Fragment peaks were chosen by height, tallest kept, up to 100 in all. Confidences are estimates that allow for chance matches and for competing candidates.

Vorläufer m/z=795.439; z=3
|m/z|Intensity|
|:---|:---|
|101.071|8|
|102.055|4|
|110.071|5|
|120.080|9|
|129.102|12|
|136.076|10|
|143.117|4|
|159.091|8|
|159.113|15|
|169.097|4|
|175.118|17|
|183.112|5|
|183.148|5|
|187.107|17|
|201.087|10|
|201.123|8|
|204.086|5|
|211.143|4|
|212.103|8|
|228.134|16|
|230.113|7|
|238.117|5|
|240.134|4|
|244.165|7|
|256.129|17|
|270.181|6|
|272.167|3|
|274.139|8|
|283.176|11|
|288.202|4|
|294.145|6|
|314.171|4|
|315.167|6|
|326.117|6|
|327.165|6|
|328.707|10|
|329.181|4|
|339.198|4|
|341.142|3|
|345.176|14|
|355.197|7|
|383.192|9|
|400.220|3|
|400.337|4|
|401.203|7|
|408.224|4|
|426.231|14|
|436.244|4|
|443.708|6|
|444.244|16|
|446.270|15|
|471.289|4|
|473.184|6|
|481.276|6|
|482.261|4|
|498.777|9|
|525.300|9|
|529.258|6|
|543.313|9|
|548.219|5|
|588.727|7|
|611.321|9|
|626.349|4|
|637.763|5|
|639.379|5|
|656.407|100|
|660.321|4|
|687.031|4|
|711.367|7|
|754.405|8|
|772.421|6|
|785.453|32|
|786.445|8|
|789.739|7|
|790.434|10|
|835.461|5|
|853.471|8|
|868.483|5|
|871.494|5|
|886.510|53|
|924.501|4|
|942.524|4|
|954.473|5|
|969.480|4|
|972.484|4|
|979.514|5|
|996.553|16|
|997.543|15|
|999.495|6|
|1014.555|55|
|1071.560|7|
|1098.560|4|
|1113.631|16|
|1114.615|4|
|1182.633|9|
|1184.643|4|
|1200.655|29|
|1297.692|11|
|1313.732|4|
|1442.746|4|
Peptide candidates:
- VSSVAVQTVAEISVQTEPLGTIR | 0.99
Backbone bonds with an ion: 16 of 22
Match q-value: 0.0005
From protein: Protein piccolo (Pclo, Q9QYX7)
Protein positions: 3442-3464
Species: Mus musculus
Residues whose order the peaks leave open: V1-S2, V4-A5, Q7-T8, Q15-T16, P18-L19, G20-T21
Peak annotations:
ion	m/z
immonium Q	101.07
immonium E	102.06
a2	159.11
b2-H2O	169.10
y1	175.12
TV-H2O internal	183.11
PL-CO internal	183.15
b2	187.11
AE internal	201.09
TV internal	201.12
PL internal	211.14
QT-H2O internal	212.10
VQ internal	228.13
QT internal	230.11
b3-H2O	256.13
VAV internal	270.18
b3	274.14
y2	288.20
AEI internal	314.17
SVQ internal	315.17
y6^2+	328.71
VQT internal	329.18
SSVA internal	345.18
b4-H2O	355.20
AVQT internal	400.22
TVAE internal	401.20
b5-H2O	426.23
b5	444.24
y4	446.27
y9-H2O^2+	498.78
b6-H2O	525.30
b6	543.31
y6-NH3	639.38
y6	656.41
b8-H2O	754.41
b8	772.42
y7	785.45
y7 13C	786.45
b9-H2O	853.47
y8-H2O	868.48
b9	871.49
b10	942.52
y9-H2O	996.55
y9-H2O 13C	997.54
y9	1014.56
b11	1071.56
y10	1113.63
b12	1184.64
y11	1200.66
y12	1313.73

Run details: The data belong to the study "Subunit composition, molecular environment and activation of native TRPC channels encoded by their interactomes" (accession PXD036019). Species in the dataset: Mus musculus and Rattus norvegicus. Sample conditions: material: brain plasma membrane-enriched fraction; genotype: TRPC1 knockout; treatment: affinity purification with anti-TRPC1 antibodies (1A+1B); extract: solubilised in ComplexioLyte CL-91. The protein sample was treated with trypsin for digestion.